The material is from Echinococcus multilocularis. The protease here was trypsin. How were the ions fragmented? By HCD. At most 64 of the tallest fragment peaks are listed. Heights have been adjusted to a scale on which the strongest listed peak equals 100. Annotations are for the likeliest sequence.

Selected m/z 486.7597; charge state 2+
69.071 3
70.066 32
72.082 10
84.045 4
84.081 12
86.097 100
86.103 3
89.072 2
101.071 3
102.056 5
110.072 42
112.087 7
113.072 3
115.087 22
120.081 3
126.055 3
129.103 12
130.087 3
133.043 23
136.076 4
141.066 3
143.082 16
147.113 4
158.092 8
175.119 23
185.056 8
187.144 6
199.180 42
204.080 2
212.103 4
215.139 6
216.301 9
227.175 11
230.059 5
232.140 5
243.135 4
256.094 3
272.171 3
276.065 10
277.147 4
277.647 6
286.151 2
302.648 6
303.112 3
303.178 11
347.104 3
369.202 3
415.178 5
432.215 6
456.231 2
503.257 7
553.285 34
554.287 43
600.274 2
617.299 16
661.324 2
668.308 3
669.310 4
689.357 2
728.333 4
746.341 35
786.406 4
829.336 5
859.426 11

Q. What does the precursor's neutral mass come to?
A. 971.505 Da, from (m/z − 1.00728) × 2.

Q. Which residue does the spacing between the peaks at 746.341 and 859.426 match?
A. Gap: 113.085 | Match: leucine or isoleucine (L/I) | Residue mass: 113.084

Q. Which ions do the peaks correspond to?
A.
175.119: y1 +R
303.178: y3 +GA
432.215: y4 +E
503.257: y5 +A
617.299: y6 +N
746.341: y7 +E
859.426: y8 +L
227.175: b2 +IL
158.092: y1-NH3
286.151: y3-NH3
600.274: y6-NH3
728.333: y7-H2O
199.180: a2
215.139: int LE-CO
243.135: int LE
84.045: imm(E-H2O)
86.097: imm(L/I)
102.056: imm(E)
112.087: imm(R-NH3)

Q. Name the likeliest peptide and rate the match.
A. ILENAEGAR
Est. probability: 0.99

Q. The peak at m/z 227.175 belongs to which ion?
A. For m/z 227.175, the assignment is b2: the first 2 residues (IL), charge 1+.

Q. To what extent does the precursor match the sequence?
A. Compared with the calculated m/z (486.7591), the error amounts to +1.3 ppm.

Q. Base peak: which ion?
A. At m/z 86.097 the ion is imm(L/I), which denotes the immonium ion of leucine or isoleucine.

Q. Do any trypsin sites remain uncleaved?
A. No missed sites.